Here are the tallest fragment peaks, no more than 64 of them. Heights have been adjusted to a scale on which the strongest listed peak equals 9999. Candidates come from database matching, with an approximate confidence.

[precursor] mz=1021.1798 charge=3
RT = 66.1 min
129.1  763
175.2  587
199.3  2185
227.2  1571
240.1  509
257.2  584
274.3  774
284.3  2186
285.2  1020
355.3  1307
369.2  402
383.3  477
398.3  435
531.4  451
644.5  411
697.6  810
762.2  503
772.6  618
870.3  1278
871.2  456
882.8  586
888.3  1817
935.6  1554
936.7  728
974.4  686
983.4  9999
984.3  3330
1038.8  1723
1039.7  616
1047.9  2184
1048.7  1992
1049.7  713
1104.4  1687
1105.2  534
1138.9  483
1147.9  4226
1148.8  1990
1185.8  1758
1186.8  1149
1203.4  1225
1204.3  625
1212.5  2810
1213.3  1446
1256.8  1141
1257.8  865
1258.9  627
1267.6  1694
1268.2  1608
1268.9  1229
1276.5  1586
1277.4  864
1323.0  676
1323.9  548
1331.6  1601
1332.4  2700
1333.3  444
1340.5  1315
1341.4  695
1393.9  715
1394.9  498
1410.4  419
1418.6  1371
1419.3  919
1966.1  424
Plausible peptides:
#1 LIGVQQESLEPESEEHAHLYQLQEVR, 0.99
Modifications: none; Elemental formula: C133H209N37O46; Calculated monoisotopic mass: 3060.5152 Da; Precursor error: +0.8 ppm; Cleavages seen: 20 of 25
Fragment assignments: {"175.2": "y1", "199.3": "a2", "227.2": "b2", "257.2": "y2-NH3", "274.3": "y2", "284.3": "b3", "355.3": "a4", "383.3": "b4", "531.4": "y4", "644.5": "y5", "772.6": "y6", "870.3": "y14^2", "935.6": "y7", "936.7": "y7+i", "983.4": "y16^2", "1038.8": "y17-H2O^2", "1047.9": "y17^2", "1048.7": "y8", "1049.7": "y8+i", "1104.4": "y18^2", "1138.9": "y19-H2O^2", "1147.9": "y19^2", "1185.8": "y9", "1186.8": "y9+i", "1203.4": "y20-H2O^2", "1212.5": "y20^2", "1256.8": "y10", "1257.8": "y10+i", "1276.5": "y21^2", "1340.5": "y22^2", "1393.9": "y11", "1418.6": "y24^2"}

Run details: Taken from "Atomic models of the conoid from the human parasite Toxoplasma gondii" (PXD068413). Source organism: Toxoplasma gondii. Protein digestion was performed with trypsin. These spectra were measured on Orbitrap Eclipse. Fragments were measured at unit resolution, so match them within 0.5 m/z.